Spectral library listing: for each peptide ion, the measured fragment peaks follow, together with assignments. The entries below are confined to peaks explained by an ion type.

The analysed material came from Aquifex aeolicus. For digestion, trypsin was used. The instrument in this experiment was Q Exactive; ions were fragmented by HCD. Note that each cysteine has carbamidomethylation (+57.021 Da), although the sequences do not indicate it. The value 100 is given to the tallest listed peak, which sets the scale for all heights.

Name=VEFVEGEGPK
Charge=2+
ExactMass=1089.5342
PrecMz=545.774
mz  abundance  Ion
155.081  2  internal GP
201.123  68  a2
219.149  15  internal FV-CO
226.154  3  y2-H2O
229.118  57  b2
244.165  10  y2
247.144  5  internal FV
249.123  2  internal EF-CO
277.119  2  internal EF
301.187  26  y3
348.194  1  a3
376.187  9  b3
412.216  1  y4-H2O
430.228  4  y4
487.252  26  y5
598.277  8  y6-H2O
616.293  50  y6
715.362  38  y7
844.422  3  y8-H2O
862.430  100  y8
973.458  5  y9-H2O
991.471  21  y9
//
ID confidence: confident

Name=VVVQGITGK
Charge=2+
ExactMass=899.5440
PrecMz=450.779
mz  abundance  Ion
171.149  90  a2
186.124  2  y2-H2O
199.144  48  b2
204.135  9  y2
215.139  2  internal IT
228.134  14  internal VQ
254.150  1  internal GIT-H2O
272.160  2  internal GIT
285.155  8  internal VQG
287.171  2  y3-H2O
293.171  2  y6-H2O++
298.213  3  b3
299.171  2  internal QGI
305.182  28  y3
351.710  5  y7++
384.225  2  internal VVQG
398.238  3  internal VQGI
418.265  3  y4
457.278  1  y5-H2O
475.288  38  y5
585.337  7  y6-H2O
586.320  20  y6-NH3
603.346  26  y6
684.402  3  y7-H2O
685.393  2  y7-NH3
702.414  100  y7
801.483  18  y8
//
ID confidence: confident

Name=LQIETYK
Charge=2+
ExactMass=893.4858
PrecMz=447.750
mz  abundance  Ion
214.155  51  a2
215.139  4  internal IE-CO
224.139  9  b2-H2O
225.123  24  b2-NH3
242.150  45  b2
243.133  12  internal IE
292.166  3  y2-H2O
310.176  22  y2
326.170  8  internal IET-H2O
344.181  11  internal IET
382.203  15  y6-H2O++
411.224  32  y3
522.254  11  y4-H2O
540.266  23  y4
635.340  6  y5-H2O
653.350  100  y5
763.396  10  y6-H2O
764.384  52  y6-NH3
781.409  29  y6
//
ID confidence: confident